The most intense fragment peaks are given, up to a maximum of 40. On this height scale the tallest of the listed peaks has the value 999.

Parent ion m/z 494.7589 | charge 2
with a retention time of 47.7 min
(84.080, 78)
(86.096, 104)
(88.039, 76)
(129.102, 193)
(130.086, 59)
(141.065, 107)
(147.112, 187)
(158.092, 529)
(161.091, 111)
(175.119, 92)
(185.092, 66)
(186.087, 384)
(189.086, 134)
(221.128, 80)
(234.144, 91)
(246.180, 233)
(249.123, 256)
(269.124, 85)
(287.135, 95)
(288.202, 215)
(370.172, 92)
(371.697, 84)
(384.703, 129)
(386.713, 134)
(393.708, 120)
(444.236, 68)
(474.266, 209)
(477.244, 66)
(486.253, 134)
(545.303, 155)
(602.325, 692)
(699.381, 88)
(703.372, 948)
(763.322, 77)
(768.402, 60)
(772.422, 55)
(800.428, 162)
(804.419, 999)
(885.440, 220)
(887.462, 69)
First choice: TSTYNFKK
Certainty: 90%
Other candidates: none found
Modified residues: none
Formula: C45H69N11O14
Theoretical neutral mass: 987.5025 Da
Precursor error: +0.7 ppm
Intensity explained: 17%
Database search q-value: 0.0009
Observed mass: 987.503 Da
Order not shown by the fragments: Y4-K7
Marked peaks:
(84.080, 78) K-17 immonium
(86.096, 104) unassigned
(88.039, 76) unassigned
(129.102, 193) y1-18
(130.086, 59) y1-17
(141.065, 107) unassigned
(147.112, 187) y1
(158.092, 529) unassigned
(161.091, 111) a2
(175.119, 92) unassigned
(185.092, 66) unassigned
(186.087, 384) unassigned
(189.086, 134) b2
(221.128, 80) unassigned
(234.144, 91) unassigned
(246.180, 233) unassigned
(249.123, 256) unassigned
(269.124, 85) unassigned
(287.135, 95) unassigned
(288.202, 215) unassigned
(370.172, 92) unassigned
(371.697, 84) unassigned
(384.703, 129) unassigned
(386.713, 134) unassigned
(393.708, 120) unassigned
(444.236, 68) y7^2
(474.266, 209) unassigned
(477.244, 66) unassigned
(486.253, 134) prec-17^2
(545.303, 155) unassigned
(602.325, 692) unassigned
(699.381, 88) y5
(703.372, 948) unassigned
(763.322, 77) unassigned
(768.402, 60) unassigned
(772.422, 55) unassigned
(800.428, 162) y6
(804.419, 999) unassigned
(885.440, 220) unassigned
(887.462, 69) y7
Probably co-isolated: NATTGAGELR (2+, m/z 495.25): y1 175.12, b2 186.09, b3 287.14, y2 288.20, y4 474.27, y5 545.30, y6 602.33, y7 703.37, y8 804.42

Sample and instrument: Yeast (Saccharomyces cerevisiae) strains expressing HA-tagged Tom40 or a Tom40-18 variant were compared with a pdr5-deletion strain carrying the empty p426-ADH vector, four replicates each. The design likely probes proteins associated with the mitochondrial outer membrane translocase Tom40. The sample: organism: Saccharomyces cerevisiae. Protein digestion was performed with trypsin. Method used for fragmentation: HCD.